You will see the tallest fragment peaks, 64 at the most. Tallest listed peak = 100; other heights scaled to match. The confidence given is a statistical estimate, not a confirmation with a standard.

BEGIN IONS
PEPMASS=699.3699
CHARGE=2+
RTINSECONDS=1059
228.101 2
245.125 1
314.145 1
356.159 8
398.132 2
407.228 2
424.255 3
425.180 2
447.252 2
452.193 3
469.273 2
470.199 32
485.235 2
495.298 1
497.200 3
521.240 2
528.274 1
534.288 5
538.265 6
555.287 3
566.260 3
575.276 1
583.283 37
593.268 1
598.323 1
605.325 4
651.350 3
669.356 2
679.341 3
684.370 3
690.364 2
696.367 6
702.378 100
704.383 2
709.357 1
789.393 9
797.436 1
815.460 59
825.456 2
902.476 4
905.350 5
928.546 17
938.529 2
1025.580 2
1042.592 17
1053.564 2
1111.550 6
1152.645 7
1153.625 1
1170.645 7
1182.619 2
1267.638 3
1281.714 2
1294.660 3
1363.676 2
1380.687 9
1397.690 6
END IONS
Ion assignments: 447.252 -> y5, 534.288 -> y6 +S, 605.325 -> y7 +A, 702.378 -> y8 +P, 815.460 -> y9 +I, 928.546 -> y10 +I, 1042.592 -> y11 +N, 1170.645 -> y12 +Q, 228.101 -> b3 +(fo)-GAA, 356.159 -> b4 +Q, 470.199 -> b5 +N, 583.283 -> b6 +I, 696.367 -> b7 +I, 684.370 -> y8-H2O, 1152.645 -> y12-H2O, 1153.625 -> y12-NH3, 452.193 -> b5-H2O, 566.260 -> b6-NH3, 679.341 -> b7-NH3, 555.287 -> a6, 690.364 -> prec-H2O²⁺, 314.145 -> internal AQN, 469.273 -> internal QNII, 485.235 -> internal PASTGA
Rank 1: (fo)-GAAQNIIPASTGAAK [85%]
Molecular formula: C59H100N18O21; Precursor mass error: -4.1 ppm; Matched intensity: 78%; Bonds covered: 8 of 14; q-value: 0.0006; Neutral mass: 1396.725 Da; Order not shown by the fragments: G1-A3, T11-K15

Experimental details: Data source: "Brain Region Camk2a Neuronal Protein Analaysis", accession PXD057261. The sample under study is from Mus musculus. Sample details: extract: BONCAT-labelled protein enrichment (DBCO beads). Enzymatic digestion was performed using trypsin. Acquisition instrument: timsTOF Pro.